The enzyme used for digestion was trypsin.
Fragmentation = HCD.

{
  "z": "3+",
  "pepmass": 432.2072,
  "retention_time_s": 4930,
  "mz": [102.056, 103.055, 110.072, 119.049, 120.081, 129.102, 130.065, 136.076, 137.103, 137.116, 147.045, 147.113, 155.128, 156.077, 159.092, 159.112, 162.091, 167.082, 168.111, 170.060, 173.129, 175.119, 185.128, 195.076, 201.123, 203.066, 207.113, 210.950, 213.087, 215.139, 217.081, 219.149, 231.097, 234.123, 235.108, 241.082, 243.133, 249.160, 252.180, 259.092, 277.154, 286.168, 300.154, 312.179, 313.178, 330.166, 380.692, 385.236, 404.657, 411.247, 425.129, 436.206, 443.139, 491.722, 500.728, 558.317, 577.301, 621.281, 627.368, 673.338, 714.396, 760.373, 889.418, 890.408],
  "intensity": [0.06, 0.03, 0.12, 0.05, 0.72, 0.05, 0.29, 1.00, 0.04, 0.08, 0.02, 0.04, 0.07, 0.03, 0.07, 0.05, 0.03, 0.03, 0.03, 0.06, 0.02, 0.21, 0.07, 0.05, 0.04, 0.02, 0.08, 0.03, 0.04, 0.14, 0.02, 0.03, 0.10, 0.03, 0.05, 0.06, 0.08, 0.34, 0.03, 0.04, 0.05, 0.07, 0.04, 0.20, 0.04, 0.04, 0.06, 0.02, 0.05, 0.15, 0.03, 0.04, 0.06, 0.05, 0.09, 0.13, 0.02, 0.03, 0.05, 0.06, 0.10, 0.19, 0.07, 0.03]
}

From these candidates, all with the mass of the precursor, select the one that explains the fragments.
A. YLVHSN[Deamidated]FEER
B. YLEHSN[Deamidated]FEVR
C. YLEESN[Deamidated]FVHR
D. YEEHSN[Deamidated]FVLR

Answer: C
Tally of matched b and y ions: 2 for A, 3 for B, 9 for C and 1 for D.

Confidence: secure, 99%
Interpreted peaks: immonium Y at 136.076, immonium F at 120.081, a2 at 249.160, y1 at 175.119, y2 at 312.179, y6 at 760.373, y3 at 411.247, internal LE-CO at 215.139, y4 at 558.317, immonium H at 110.072, internal EE-CO at 231.097, y8-H2O++ at 500.728, internal LE at 243.133, y7 at 889.418, y5 at 673.338, immonium E at 102.056, internal EE-H2O at 241.082, y6++ at 380.692, b2 at 277.154, internal EE at 259.092, y7-H2O++ at 436.206, internal ES at 217.081, internal SN[Deamidated] at 203.066